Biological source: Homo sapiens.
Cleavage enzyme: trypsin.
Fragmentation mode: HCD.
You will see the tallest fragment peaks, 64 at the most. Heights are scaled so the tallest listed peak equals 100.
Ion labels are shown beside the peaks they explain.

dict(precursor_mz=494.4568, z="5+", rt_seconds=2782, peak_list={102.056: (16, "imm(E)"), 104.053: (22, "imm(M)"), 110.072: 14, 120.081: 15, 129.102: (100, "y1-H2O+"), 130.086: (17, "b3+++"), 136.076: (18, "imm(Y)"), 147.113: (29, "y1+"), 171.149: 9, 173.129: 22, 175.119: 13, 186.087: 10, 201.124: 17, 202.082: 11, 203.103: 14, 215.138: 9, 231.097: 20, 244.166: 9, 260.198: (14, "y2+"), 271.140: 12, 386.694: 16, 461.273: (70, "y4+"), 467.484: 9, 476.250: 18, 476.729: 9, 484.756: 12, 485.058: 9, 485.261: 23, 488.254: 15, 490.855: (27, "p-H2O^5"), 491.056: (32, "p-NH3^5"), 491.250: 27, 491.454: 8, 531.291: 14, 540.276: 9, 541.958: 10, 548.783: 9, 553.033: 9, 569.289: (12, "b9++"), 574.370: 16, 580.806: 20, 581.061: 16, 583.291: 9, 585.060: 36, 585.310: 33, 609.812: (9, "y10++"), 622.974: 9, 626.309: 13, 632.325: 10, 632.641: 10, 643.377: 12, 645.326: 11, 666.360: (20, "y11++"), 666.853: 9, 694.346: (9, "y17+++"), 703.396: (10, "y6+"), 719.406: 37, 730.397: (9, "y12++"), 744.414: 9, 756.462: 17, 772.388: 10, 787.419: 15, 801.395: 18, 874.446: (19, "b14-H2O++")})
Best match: MKKAEEEYKLEKEEEISNLK (prob. 90%)
Modifications: none
Elemental formula: C107H178N26O38S
Monoisotopic mass: 2467.2516 Da
Error: -1.6 ppm
Explained intensity: 39%
Protein's organism: Homo sapiens
Measured neutral mass: 2467.248 Da
Residues the ladder does not order: M1-K3, A4-Y8, E11-E14, E15-I16, S17-N18